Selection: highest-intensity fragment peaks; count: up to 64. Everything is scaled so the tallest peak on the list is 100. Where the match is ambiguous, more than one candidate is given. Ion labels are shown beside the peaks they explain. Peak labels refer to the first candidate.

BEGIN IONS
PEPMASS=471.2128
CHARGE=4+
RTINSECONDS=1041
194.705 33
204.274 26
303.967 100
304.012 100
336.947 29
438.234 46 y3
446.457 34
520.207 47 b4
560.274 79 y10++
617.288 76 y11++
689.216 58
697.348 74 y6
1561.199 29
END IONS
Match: M[Oxidation]KDEENGEHVGTTYQK 0.90
PTMs: oxidation on M1 | Monoisotopic mass: 1880.8211 Da | Cleavages seen: 5 of 15 | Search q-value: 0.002 | Protein match: Drebrin (dbn1, A0A8M3ALR8) | Taxon: Danio rerio | Observed mass: 1880.822 Da

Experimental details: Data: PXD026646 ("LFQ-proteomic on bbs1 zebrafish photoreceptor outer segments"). Sample species: Danio rerio. Experimental condition: material: photoreceptor outer segments (retina); genotype: bbs1 knockout; time: adult, 5 months; extract: sucrose gradient enriched outer segments. Protease: trypsin. Instrument: Q Exactive HF; fragmentation: HCD.